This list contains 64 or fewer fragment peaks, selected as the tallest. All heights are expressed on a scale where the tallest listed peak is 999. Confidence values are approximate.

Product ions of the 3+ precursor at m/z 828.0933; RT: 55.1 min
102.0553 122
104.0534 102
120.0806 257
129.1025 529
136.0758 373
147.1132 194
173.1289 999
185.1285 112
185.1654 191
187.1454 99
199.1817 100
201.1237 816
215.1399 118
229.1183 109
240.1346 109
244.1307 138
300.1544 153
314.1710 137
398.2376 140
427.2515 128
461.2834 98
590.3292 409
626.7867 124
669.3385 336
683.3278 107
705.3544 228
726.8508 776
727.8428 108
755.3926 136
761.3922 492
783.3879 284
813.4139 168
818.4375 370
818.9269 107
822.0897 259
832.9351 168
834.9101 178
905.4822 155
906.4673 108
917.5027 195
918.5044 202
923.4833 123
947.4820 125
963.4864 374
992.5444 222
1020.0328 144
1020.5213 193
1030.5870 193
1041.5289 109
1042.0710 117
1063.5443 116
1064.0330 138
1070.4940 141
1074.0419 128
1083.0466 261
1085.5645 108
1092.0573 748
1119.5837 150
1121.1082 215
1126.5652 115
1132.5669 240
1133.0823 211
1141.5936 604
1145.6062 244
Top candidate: SIVGSLGSIIGTVDDIVIDEKTGR plus a calcium ion in place of two protons (+37.947 Da), site not determined
P(correct): 0.90
Runners-up: none in contention
Source protein: PRC-barrel domain-containing protein (MMP0916, Q6LYS2) | Residues: 12-35 | Taxon: Methanococcus maripaludis | Neutral mass: 2481.258 Da
Annotated peaks: 461.2834 y4, 590.3292 y5, 705.3544 y6, 818.4375 y7, 917.5027 y8, 1030.5870 y9, 1145.6062 y10, 834.9101 y15 2+, 963.4864 y18 2+, 1020.0328 y19 2+, 1063.5443 y20 2+, 1092.0573 y21 2+, 1141.5936 y22 2+, 761.3922 y22 3+, 201.1237 b2, 1083.0466 y21-H2O 2+, 1132.5669 y22-H2O 2+, 1133.0823 y22-NH3 2+, 173.1289 a2, 822.0897 precursor-H2O 3+, 229.1183 internal DI, 244.1307 internal VGS, 102.0553 imm. E, 918.5044 y8 13C

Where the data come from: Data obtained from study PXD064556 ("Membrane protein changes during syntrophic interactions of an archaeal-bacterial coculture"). Species listed for the study: Nitratidesulfovibrio vulgaris str. Hildenborough and Methanococcus maripaludis S2. Sample conditions: treatment: monoculture; material: whole cells; medium: CCMA medium, anaerobic, 37 °C; time: stationary phase. Proteins were subjected to digestion with trypsin. Peptides were fragmented with HCD and the spectra were recorded on Orbitrap Exploris 480.